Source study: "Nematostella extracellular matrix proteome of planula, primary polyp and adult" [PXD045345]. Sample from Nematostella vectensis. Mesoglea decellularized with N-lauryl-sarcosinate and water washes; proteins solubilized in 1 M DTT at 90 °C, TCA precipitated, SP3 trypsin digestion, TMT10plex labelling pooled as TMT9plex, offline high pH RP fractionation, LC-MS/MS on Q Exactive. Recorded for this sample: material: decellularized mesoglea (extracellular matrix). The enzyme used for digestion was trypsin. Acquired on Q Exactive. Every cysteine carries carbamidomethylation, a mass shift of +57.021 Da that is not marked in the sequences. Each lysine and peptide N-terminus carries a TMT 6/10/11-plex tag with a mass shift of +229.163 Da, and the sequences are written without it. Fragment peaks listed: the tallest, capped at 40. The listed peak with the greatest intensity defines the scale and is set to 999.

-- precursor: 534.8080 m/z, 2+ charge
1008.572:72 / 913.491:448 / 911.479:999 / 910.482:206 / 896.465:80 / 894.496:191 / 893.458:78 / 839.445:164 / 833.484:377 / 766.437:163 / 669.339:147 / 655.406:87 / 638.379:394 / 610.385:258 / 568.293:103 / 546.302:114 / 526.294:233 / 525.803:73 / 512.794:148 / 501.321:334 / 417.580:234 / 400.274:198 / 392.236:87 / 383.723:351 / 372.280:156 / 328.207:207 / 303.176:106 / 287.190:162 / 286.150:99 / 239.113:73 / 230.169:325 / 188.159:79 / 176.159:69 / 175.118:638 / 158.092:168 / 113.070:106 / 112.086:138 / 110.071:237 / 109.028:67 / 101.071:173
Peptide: GITHQQR (high, 99%)
Mass error: -2.3 ppm
Share of listed intensity explained: 57%
Cleavages seen: 6 of 6
Residues whose order the peaks leave open: none
Peak annotations: y1 (175.12) | y2 (303.18) | y4 (568.29) | y5 (669.34) | b1 (287.19) | b2 (400.27) | b3 (501.32) | b4 (638.38) | b5 (766.44) | b5^2+ (383.72) | b6 (894.50) | y1-17 (158.09) | y2-17 (286.15) | a2 (372.28) | a4 (610.39) | precursor-18^2+ (525.80) | precursor-17^2+ (526.29) | int(TH) (239.11) | Imm-Q (101.07) | Imm-H (110.07) | Imm-R-17 (112.09) | whole tag (230.17)